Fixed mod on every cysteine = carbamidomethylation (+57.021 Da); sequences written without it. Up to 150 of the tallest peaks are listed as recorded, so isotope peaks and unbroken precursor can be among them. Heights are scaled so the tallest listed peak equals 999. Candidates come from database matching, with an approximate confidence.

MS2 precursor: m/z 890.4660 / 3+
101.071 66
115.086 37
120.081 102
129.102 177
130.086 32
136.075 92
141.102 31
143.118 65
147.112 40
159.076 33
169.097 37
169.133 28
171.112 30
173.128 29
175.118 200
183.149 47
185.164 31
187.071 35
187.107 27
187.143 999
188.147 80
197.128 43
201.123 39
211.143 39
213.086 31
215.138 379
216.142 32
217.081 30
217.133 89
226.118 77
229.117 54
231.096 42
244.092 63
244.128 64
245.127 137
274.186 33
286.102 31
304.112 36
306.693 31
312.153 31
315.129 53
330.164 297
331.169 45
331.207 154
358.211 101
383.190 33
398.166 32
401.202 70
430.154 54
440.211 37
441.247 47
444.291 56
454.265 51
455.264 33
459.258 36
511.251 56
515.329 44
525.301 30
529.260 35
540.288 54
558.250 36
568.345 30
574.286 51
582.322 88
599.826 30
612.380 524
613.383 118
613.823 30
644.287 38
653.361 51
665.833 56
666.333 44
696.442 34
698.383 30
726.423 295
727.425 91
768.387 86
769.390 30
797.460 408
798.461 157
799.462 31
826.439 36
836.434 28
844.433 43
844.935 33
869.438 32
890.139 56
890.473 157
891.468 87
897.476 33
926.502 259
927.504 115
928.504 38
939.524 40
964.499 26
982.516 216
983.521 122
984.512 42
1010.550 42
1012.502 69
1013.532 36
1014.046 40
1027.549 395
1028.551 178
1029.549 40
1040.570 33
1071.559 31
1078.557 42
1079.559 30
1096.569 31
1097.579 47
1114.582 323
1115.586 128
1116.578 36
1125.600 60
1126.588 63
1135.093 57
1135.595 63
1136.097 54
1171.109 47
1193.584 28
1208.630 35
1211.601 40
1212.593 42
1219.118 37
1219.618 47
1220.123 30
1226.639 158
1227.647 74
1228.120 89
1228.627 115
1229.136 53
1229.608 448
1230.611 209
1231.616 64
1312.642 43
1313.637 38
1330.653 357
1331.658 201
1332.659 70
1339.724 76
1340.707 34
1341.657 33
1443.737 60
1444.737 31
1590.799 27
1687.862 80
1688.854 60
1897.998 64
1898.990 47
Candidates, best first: unidentified
Neutral mass: 2668.376 Da

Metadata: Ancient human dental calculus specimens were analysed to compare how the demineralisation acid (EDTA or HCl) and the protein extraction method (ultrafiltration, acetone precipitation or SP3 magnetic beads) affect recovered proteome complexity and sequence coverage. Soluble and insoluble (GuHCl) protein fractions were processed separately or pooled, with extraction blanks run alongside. Experimental condition: organism: Homo sapiens; material: ancient dental calculus; protein fraction: insoluble (GuHCl). Proteolysis was carried out with trypsin.